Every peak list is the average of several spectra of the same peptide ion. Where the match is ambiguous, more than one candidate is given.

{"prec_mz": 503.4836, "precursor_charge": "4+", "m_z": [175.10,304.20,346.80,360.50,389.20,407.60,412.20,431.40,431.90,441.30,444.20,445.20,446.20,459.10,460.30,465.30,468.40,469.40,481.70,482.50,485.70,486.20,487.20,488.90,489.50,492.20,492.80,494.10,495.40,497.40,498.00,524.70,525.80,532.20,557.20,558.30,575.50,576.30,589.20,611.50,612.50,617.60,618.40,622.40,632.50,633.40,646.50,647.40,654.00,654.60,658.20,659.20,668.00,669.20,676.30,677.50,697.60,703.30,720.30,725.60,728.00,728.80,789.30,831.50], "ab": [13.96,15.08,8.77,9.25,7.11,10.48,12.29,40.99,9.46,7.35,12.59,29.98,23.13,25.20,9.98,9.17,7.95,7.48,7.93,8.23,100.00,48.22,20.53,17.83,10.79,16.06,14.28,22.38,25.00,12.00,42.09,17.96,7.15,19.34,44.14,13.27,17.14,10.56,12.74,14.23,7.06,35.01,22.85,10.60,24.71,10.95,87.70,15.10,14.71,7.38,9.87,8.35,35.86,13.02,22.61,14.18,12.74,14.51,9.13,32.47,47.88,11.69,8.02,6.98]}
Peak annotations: 175.10: y1; 304.20: y2-H2O; 389.20: b7++; 431.40: y11+++; 444.20: b4; 468.40: y3-NH3; 482.50: b9++; 485.70: y12+++; 524.70: y8++; 557.20: b5; 558.30: b5 isotope; 589.20: y9++; 617.60: y10++; 622.40: y4; 646.50: y11++; 703.30: b6-NH3; 720.30: b6; 728.00: y12++
Ranked matches: {"KEDAIYGGEMSAHHYFR": "very high, 99%"}
Molecular formula: C89H127N25O27S; Calculated mass: 2009.9054 Da; Intensity explained: 40%; Source protein: Phosphomannomutase (manB, P24175); Position in protein: 320-336; Protein's organism: Escherichia coli

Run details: This sample is of Escherichia coli origin. Peptides were fragmented with CID. The fragment scans are low resolution (about ±0.5 m/z).